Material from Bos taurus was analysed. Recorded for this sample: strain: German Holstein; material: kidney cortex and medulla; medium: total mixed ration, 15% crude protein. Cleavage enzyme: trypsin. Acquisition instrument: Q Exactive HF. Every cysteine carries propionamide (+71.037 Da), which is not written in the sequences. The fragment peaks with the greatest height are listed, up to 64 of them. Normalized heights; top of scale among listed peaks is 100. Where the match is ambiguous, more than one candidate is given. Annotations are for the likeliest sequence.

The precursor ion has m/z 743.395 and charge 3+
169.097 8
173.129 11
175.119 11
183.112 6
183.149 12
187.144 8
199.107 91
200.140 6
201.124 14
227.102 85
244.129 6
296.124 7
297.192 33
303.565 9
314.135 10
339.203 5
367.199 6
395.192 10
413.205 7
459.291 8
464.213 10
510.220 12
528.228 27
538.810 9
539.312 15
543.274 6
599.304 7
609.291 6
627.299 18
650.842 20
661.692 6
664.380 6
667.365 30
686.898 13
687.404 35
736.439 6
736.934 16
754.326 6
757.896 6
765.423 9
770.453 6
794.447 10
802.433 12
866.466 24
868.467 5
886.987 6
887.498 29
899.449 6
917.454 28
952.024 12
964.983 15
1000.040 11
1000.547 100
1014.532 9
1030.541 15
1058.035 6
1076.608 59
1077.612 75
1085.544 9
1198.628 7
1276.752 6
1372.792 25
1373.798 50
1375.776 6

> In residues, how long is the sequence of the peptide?
20 residues.

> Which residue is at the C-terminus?
Lysine [K].

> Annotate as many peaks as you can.
459.29 = y4, 687.40 = y6, 802.43 = y7, 917.45 = y8, 1030.54 = y9, 757.90 = y13++, 964.98 = y17++, 1014.53 = y18++, 1058.04 = y19++, 201.12 = b2, 1085.54 = b10, 543.27 = b10++, 1198.63 = b11, 899.45 = y8-H2O, 183.11 = b2-H2O, 339.20 = b4-H2O, 173.13 = a2

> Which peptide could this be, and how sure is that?
* LSVGLEDKQDLLDDLDQALK, probability 99%

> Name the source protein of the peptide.
Cystathionine gamma-lyase (CTH, Q58DW2), residues 376 to 395; it is shared, with other genes numbering 1.

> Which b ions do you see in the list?
b2, b10 and b11.

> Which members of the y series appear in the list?
y4, y6, y7, y8, y9, y13, y17, y18 and y19.

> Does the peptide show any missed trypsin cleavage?
1, located after K8.